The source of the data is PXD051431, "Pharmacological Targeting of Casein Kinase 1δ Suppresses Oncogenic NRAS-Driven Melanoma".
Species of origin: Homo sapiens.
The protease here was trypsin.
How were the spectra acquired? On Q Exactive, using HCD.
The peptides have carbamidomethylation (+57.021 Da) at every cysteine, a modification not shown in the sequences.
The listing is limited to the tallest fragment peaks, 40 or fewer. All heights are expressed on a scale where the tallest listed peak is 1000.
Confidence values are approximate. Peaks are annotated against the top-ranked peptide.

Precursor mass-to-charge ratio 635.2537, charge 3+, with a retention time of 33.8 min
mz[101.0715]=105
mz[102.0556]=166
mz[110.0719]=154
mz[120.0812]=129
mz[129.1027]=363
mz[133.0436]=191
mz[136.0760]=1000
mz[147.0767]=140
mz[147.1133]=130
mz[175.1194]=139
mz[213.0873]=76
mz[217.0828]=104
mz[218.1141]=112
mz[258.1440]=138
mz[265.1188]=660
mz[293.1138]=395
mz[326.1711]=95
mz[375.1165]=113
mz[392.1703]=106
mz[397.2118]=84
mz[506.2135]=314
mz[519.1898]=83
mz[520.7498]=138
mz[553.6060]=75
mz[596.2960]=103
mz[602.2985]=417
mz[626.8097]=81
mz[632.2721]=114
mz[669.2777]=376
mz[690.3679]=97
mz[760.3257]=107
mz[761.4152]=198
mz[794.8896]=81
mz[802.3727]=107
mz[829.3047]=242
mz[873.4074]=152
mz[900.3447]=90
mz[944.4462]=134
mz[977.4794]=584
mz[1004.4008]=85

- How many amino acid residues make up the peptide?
  15 residues in total.

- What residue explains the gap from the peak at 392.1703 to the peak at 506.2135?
  The gap comes to 114.0432. The residue that fits is asparagine (N), residue mass 114.0429.

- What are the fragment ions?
  175.1194 [y1] | 392.1703 [y3] | 506.2135 [y4] | 669.2777 [y5] | 829.3047 [y6] | 900.3447 [y7] | 519.1898 [b4] | 632.2721 [b5] | 760.3257 [b6] | 1004.4008 [b8] | 101.0715 [Q immonium] | 102.0556 [E immonium] | 133.0436 [C(cam) immonium] | 136.0760 [Y immonium]

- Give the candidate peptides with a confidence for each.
  KDCDLQEDACYNCGR
Confidence in the match: firm, 99%

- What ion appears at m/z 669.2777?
  The signal at m/z 669.2777 corresponds to y5, namely the last 5 residues (YNCGR), charge 1+.

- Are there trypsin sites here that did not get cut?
  Missed cleavages: 1; C-terminal to K1.

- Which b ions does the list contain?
  b4, b5, b6 and b8.